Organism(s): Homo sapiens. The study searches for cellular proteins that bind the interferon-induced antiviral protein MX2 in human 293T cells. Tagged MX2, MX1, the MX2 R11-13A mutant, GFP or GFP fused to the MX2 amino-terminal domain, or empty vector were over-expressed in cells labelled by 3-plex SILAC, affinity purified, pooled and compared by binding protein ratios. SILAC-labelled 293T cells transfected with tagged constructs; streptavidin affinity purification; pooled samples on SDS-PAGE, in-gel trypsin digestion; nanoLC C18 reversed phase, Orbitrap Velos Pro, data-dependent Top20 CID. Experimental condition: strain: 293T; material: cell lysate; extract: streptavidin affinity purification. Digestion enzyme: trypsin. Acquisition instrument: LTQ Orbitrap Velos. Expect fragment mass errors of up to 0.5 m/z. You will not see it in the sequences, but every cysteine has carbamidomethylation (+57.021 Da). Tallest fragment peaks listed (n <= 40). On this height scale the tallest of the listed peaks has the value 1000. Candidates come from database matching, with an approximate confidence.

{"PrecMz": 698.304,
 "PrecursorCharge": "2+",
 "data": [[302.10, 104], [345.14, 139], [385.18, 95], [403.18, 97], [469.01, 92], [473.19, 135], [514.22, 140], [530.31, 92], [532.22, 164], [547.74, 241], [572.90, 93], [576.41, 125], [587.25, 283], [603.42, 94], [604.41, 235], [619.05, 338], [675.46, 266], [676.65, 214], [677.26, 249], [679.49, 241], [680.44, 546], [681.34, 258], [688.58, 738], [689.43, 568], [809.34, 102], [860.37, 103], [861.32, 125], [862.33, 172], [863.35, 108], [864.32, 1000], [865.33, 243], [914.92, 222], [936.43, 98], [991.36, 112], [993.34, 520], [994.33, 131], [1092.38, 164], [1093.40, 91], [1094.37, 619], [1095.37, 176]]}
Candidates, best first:
  MGITEYNNQCR(+10.01) (almost certain)
Mods: a heavy SILAC label on R11
Elemental formula: C49[13C]6H88N14[15N]4O20S2
Calculated mass: 1394.5946 Da
Matched intensity: 49%
Cleavages seen: 7 of 10
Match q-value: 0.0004
From protein: Isoleucine--tRNA ligase, cytoplasmic (IARS1, P41252)
Location: 111-121
Measured neutral mass: 1394.593 Da
Peaks accounted for:
| m/z | ion |
|---|---|
| 302.10 | b3 |
| 345.14 | y2 |
| 385.18 | b4-H2O |
| 403.18 | b4 |
| 473.19 | y3 |
| 514.22 | b5-H2O |
| 532.22 | b5 |
| 547.74 | y8++ |
| 587.25 | y4 |
| 604.41 | y9++ |
| 677.26 | b6-H2O |
| 809.34 | b7 |
| 864.32 | y6 |
| 865.33 | y6 13C |
| 993.34 | y7 |
| 994.33 | y7 13C |
| 1094.37 | y8 |
| 1095.37 | y8 13C |